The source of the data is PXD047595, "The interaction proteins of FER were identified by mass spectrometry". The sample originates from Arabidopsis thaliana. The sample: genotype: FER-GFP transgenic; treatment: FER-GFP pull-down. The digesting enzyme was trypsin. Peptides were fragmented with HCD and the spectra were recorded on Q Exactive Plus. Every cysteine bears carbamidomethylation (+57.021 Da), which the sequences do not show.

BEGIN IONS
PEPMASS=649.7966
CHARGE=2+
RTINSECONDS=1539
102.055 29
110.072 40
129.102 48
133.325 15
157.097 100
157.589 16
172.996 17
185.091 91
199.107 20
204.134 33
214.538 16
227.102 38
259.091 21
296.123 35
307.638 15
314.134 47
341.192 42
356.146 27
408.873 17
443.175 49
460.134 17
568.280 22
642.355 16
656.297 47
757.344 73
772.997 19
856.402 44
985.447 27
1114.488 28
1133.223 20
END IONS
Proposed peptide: SPEEVTGEEHGK
P(correct): 0.99
Mods: none
Precursor mass error: +0.0 ppm
Explained intensity: 82%
Bonds covered: 7 of 11
Order not fixed by the main ion series: S1-P2, G7-E9, G11-K12
Fragment matches: imm(E) = 102.055; imm(H) = 110.072; y1-H2O = 129.102; a2 = 157.097; b2 = 185.091; int PE-CO = 199.107; y2 = 204.134; int PE = 227.102; int EE = 259.091; b3-H2O = 296.123; b3 = 314.134; y3 = 341.192; int PEE = 356.146; b4 = 443.175; y6 = 656.297; y7 = 757.344; y8 = 856.402; y9 = 985.447; y10 = 1114.488